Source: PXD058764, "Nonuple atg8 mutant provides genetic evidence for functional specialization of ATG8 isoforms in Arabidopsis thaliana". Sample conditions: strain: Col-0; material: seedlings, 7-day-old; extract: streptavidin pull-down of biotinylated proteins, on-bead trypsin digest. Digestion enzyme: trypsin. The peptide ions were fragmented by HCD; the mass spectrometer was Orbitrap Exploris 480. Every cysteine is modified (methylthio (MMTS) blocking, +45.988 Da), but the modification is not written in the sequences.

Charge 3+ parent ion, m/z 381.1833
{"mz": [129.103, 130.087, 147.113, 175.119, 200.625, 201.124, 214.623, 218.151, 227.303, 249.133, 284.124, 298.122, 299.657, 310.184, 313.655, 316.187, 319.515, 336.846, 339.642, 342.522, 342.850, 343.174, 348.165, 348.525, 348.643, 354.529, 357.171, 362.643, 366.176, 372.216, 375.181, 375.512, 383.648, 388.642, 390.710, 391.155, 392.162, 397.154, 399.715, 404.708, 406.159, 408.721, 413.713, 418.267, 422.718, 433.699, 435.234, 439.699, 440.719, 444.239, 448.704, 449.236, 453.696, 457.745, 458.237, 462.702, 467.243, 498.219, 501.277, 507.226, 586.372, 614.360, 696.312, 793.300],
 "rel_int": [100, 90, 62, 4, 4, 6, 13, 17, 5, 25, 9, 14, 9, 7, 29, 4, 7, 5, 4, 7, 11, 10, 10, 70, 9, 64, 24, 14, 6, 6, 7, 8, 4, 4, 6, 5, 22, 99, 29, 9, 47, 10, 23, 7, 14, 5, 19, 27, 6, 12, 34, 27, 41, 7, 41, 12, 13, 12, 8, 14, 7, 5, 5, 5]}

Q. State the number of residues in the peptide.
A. Residue count: 9.

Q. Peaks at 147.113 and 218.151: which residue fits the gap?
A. Difference 71.038, in line with alanine (A) (residue mass 71.037).

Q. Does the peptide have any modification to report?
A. Yep: phosphorylation on S4.

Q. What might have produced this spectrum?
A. DRRS(+79.97)ESLAK
Estimated confidence: 0.99
Alternatives: -

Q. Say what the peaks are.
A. y1-H2O 129.103; b6-H2O(2+) 397.154; y1-NH3 130.087; precursor-H3PO4(3+) 348.525; y1 147.113; b6(2+) 406.159; b7-H2O(2+) 453.696; b5-H3PO4(2+) 313.655; b8-H3PO4(2+) 449.236; b4-H3PO4(2+) 249.133; b6-H3PO4(2+) 357.171; b7-H3PO4(2+) 413.713; y2 218.151; b5(2+) 362.643; b4(2+) 298.122; b3(2+) 214.623; b7(2+) 462.702; b8(2+) 498.219; precursor-NH3(3+) 375.512; y4 418.267; precursor-H2O(3+) 375.181; y2-NH3 201.124; b6-H2O 793.300

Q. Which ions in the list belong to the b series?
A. b3, b4, b5, b6, b7 and b8.

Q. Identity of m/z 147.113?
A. m/z 147.113: y1, the last residue (K), charge 1+.